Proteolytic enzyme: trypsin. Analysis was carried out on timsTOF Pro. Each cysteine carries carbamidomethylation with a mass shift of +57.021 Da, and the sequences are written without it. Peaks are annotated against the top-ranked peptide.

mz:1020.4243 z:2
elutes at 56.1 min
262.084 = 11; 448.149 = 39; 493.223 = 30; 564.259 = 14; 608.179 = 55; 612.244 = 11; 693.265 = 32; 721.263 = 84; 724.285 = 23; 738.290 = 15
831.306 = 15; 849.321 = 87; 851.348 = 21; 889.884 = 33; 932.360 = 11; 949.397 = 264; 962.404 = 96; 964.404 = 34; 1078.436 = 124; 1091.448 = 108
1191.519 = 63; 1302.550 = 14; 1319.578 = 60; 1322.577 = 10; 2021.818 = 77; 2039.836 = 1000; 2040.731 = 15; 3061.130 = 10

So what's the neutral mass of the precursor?
Multiplying (m/z − 1.00728) by 2 gives a neutral mass of 2038.834 Da.

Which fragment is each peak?
262.084 [b2], 448.149 [b4], 493.223 [y3], 564.259 [y4], 608.179 [b5], 693.265 [a6], 721.263 [b6], 724.285 [y5], 831.306 [b7-H2O], 849.321 [b7], 889.884 [y14^2], 949.397 [y7], 962.404 [b8], 1078.436 [y8], 1091.448 [b9], 1191.519 [y9], 1302.550 [y10-NH3], 1319.578 [y10], 2039.836 [prec]

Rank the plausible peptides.
1) TCGECIQIEPQCAWCK [0.99]

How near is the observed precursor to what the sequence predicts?
Expected m/z 1020.4257; deviation -1.4 ppm.

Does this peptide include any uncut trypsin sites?
No missed cleavages.